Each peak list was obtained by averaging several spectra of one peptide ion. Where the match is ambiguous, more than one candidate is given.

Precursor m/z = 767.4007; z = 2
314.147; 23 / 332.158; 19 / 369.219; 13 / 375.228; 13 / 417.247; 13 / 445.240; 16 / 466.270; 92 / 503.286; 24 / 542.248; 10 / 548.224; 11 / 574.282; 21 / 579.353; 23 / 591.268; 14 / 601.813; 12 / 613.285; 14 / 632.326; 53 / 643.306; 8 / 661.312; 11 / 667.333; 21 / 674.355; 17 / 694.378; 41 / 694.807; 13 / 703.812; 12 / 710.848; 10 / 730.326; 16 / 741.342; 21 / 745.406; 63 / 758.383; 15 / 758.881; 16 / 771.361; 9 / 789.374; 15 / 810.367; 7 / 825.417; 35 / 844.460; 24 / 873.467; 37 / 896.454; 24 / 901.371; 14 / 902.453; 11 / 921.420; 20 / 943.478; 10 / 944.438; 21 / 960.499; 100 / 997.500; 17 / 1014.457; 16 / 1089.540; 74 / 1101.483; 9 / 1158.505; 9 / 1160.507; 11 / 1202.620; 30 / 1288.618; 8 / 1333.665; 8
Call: ISMLESQLEQLSR, firm, 99%
Modified residues: none
Elemental formula: C64H112N18O23S
Calculated mass: 1532.7868 Da
Share of listed intensity explained: 57%
Bond coverage: 10 of 12
Order taken from the database: L11-R13
Assigned peaks: y8 at 960.499; y9 at 1089.540; y6 at 745.406; y5 at 632.326; y7 at 873.467; y10 at 1202.620; y4 at 503.286; b3-H2O at 314.147; y11^2+ at 667.333; b5 at 574.282; b3 at 332.158; prec-NH3^2+ at 758.881; b4 at 445.240; b9-NH3 at 1014.457; b7 at 789.374; prec-H2O^2+ at 758.383; y3 at 375.228; a4 at 417.247; y10^2+ at 601.813; b6 at 661.312; b8 at 902.453; y12^2+ at 710.848; y8-NH3 at 943.478; b7-H2O at 771.361; y11 at 1333.665; b6-H2O at 643.306

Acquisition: The biological source of the sample is Zea mays. The fragmentation method was CID.